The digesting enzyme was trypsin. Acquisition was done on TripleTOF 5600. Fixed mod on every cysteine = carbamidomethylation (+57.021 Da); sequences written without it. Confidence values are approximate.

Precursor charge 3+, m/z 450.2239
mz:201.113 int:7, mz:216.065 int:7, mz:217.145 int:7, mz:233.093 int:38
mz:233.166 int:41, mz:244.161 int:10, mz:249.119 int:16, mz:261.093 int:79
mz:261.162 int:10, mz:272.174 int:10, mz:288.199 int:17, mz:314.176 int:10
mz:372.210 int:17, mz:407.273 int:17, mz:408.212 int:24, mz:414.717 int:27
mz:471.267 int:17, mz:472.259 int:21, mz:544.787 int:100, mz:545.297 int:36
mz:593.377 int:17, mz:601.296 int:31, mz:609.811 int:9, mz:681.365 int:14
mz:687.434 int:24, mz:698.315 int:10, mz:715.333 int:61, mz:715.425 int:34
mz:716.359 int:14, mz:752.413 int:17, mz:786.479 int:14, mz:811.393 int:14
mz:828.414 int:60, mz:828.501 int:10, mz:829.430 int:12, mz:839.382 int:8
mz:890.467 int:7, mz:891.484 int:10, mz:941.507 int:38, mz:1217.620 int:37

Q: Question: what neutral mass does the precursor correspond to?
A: Neutral mass = 3 × (m/z − 1.00728) = 1347.650 Da.

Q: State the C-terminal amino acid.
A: Lysine, i.e. K.

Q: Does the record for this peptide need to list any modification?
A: No, none.

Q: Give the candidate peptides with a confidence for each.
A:
1. MEFLLNEHSTK, 99%

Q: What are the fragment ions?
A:
| m/z | ion |
|---|---|
| 472.259 | y4 |
| 601.296 | y5 |
| 715.333 | y6 |
| 828.414 | y7 |
| 414.717 | y7^2 |
| 941.507 | y8 |
| 544.787 | y9^2 |
| 1217.620 | y10 |
| 261.093 | b2 |
| 698.315 | y6-17 |
| 811.393 | y7-17 |
| 233.093 | a2 |
| 233.166 | FL-28 internal |
| 261.162 | FL internal |

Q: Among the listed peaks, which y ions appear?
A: y4, y5, y6, y7, y8, y9 and y10.

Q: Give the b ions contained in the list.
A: b2.

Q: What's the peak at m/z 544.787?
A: mz=544.787; ion=y9^2; description=the last 9 residues (FLLNEHSTK), charge 2+

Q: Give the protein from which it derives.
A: Collagen alpha-3(VI) chain (A0A8C7T7K8), residues 3939 to 3949 (shared; other genes: 5).